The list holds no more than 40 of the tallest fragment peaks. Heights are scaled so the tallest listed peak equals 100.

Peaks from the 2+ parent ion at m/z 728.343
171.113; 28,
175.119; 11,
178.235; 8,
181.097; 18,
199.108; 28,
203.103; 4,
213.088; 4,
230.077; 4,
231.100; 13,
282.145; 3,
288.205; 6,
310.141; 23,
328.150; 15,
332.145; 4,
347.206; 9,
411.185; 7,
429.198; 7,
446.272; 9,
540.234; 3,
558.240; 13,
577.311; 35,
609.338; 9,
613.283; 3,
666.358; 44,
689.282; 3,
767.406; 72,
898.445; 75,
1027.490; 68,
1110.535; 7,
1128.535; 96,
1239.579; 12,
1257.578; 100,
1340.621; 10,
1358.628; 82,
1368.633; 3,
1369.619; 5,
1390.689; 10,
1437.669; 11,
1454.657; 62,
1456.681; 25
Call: PTETEMTGYVATR
Certainty: confident, 99%
Modifications: none
Intensity explained: 82%
Identified fragments: 1257.578 y11+ | 1128.535 y10+ | 1358.628 y12+ | 898.445 y8+ | 767.406 y7+ | 1027.490 y9+ | 666.358 y6+ | 171.113 a2+ | 199.108 b2+ | 310.141 b3-H2O+ | 181.097 b2-H2O+ | 328.150 b3+ | 231.100 TE internal | 558.240 b5+ | 1239.579 y11-H2O+ | 175.119 y1+ | 1340.621 y12-H2O+ | 609.338 y5+ | 446.272 y4+ | 347.206 y3+ | 429.198 b4+ | 411.185 b4-H2O+ | 1110.535 y10-H2O+ | 203.103 TE-CO internal | 332.145 TET internal | 213.088 TE-H2O internal | 540.234 b5-H2O+ | 689.282 b6+

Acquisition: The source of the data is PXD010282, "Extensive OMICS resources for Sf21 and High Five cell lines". The study's record names Spodoptera frugiperda and Trichoplusia ni. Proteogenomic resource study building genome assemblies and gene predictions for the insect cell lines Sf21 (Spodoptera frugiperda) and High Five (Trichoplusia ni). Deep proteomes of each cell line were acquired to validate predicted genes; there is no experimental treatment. The sample: strain: High Five; material: cells; extract: tryptic peptides, high pH reversed-phase prefractionated; method: MaxQuant Andromeda peak list, HCD FTMS. The proteins were cleaved with trypsin. Fragments with a clear isotope pattern were recalculated as singly charged ions.